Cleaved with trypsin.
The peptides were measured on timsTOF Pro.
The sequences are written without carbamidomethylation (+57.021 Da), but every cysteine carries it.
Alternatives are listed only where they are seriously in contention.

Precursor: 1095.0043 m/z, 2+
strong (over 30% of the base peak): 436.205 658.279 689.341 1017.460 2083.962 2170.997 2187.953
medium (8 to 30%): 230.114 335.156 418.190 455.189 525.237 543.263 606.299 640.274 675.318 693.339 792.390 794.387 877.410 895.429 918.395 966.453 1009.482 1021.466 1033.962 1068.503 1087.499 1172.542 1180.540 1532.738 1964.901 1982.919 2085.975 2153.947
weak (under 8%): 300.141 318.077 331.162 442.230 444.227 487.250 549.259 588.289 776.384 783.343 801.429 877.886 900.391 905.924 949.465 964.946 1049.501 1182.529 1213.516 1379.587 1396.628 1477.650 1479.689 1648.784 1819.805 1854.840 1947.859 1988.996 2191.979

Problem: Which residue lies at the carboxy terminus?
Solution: S = serine.

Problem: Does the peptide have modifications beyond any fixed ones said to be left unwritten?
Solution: None.

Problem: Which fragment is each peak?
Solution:
mz,ion
335.156,y3
436.205,y4
606.299,y6
693.339,y7
794.387,y8
895.429,y9
1009.482,y10
1172.542,y11
230.114,b3
658.279,b8
918.395,b10
1017.460,b11
1180.540,b12
1854.840,b19
1982.919,b20
2083.962,b21
418.190,y4-H2O
588.289,y6-H2O
675.318,y7-H2O
776.384,y8-H2O
877.410,y9-H2O
455.189,b6-NH3
525.237,b7-H2O
640.274,b8-H2O
900.391,b10-H2O
1964.901,b20-H2O
331.162,internal-TQT

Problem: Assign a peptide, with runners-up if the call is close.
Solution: {"TGAGNAADPYVYNTTSGITQTS": "99%"}